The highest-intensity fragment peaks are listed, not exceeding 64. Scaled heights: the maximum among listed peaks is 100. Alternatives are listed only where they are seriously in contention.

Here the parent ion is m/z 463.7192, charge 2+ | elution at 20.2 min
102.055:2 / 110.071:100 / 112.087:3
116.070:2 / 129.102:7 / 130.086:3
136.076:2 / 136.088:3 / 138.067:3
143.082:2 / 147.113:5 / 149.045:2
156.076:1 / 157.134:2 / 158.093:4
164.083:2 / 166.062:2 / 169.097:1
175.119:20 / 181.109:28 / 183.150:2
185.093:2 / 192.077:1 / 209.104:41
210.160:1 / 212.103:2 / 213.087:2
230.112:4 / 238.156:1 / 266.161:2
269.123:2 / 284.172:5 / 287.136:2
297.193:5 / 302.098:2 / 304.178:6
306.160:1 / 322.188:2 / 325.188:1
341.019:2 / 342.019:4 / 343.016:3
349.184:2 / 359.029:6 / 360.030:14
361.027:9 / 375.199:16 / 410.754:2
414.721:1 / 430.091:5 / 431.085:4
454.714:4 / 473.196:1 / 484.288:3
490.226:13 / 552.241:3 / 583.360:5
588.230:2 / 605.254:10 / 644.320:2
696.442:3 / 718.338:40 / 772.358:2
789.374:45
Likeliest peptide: HALDDAER - 0.99
Chemical formula: C37H59N13O15
Calculated mass: 925.4254 Da
Backbone bonds with an ion: 6 of 7
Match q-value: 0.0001
Precursor neutral mass: 925.424 Da
Order not fixed by the main ion series: A6-E7
Assigned peaks:
102.055:2 "Imm-E" / 110.071:100 "Imm-H" / 112.087:3 "Imm-R-NH3"
116.070:2 "?" / 129.102:7 "?" / 130.086:3 "?"
136.076:2 "?" / 136.088:3 "?" / 138.067:3 "?"
143.082:2 "?" / 147.113:5 "?" / 149.045:2 "?"
156.076:1 "?" / 157.134:2 "?" / 158.093:4 "y1-NH3"
164.083:2 "?" / 166.062:2 "?" / 169.097:1 "?"
175.119:20 "y1" / 181.109:28 "a2" / 183.150:2 "?"
185.093:2 "?" / 192.077:1 "?" / 209.104:41 "b2"
210.160:1 "?" / 212.103:2 "?" / 213.087:2 "?"
230.112:4 "?" / 238.156:1 "?" / 266.161:2 "?"
269.123:2 "?" / 284.172:5 "?" / 287.136:2 "y2-NH3"
297.193:5 "?" / 302.098:2 "internal-DDA" / 304.178:6 "b3-H2O"
306.160:1 "?" / 322.188:2 "b3" / 325.188:1 "?"
341.019:2 "?" / 342.019:4 "?" / 343.016:3 "?"
349.184:2 "?" / 359.029:6 "?" / 360.030:14 "?"
361.027:9 "?" / 375.199:16 "y3" / 410.754:2 "?"
414.721:1 "?" / 430.091:5 "?" / 431.085:4 "?"
454.714:4 "p-H2O 2+" / 473.196:1 "y4-NH3" / 484.288:3 "?"
490.226:13 "y4" / 552.241:3 "b5" / 583.360:5 "?"
588.230:2 "y5-NH3" / 605.254:10 "y5" / 644.320:2 "?"
696.442:3 "?" / 718.338:40 "y6" / 772.358:2 "?"
789.374:45 "y7"

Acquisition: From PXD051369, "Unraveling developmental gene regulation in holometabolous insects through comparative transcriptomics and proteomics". organism=Bombyx mori. Developmental time course of the silkworm Bombyx mori covering egg, larval, pupal and adult stages, profiled by paired proteomics and 3' RNA-seq from the same whole-animal samples. Five pooled replicates per timepoint were measured by label-free single-shot proteomics to characterise stage-specific protein dynamics and compare them with transcripts and with Drosophila melanogaster. Conditions of this sample: material: whole animal; time: egg, freshly laid (white); stage: egg. The digest was prepared with trypsin. Spectra were acquired by HCD fragmentation; the instrument was Orbitrap Exploris 480.